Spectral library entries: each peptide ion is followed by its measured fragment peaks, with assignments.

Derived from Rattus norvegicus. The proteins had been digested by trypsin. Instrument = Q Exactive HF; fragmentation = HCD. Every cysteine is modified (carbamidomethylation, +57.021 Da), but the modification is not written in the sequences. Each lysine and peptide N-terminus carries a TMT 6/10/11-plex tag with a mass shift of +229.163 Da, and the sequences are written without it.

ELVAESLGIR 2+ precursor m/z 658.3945
101.072 23
102.056 16 imm E
110.072 26
120.081 22
136.076 100
158.093 12 y1-NH3+
175.119 49 y1+
230.171 61 intact tag
248.181 18
306.159 12
345.196 22
359.210 17 b1+
376.276 36
520.231 25
529.319 47
619.298 16
642.408 23 b4+
650.355 13
654.330 21
672.341 35
712.429 13
785.426 38
789.361 16
825.448 12
825.781 16
850.389 13
851.395 15
857.494 17
858.490 30 b6+
955.537 15
956.534 16
957.564 19 y9+
1009.457 17
1013.462 13
1014.461 24
1028.589 13 b8+
1038.453 13
1158.653 19
1159.683 15
1160.667 15
Estimated confidence: 0.99

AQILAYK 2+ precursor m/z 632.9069
101.072 12 imm Q
102.055 11
110.072 31
120.081 11
136.076 17 imm Y
175.119 11
214.108 23
226.119 15
230.171 100 intact tag
248.182 27
273.211 13 a1+
285.145 55
301.208 25 b1+
339.203 18
343.253 12
371.227 21
376.276 87 y1+
398.230 13
426.746 13
429.267 27 b2+
447.313 14
491.303 27
539.341 21 y2+
542.352 24 b3+
586.416 11
604.388 32
610.380 26 y3+
615.368 15
655.436 22 b4+
723.460 25 y4+
726.475 18 b5+
737.363 13
741.446 28
836.582 11
852.476 11
869.504 12
964.606 12 y6+
1106.678 16
1107.685 32
1108.682 33
Estimated confidence: 0.99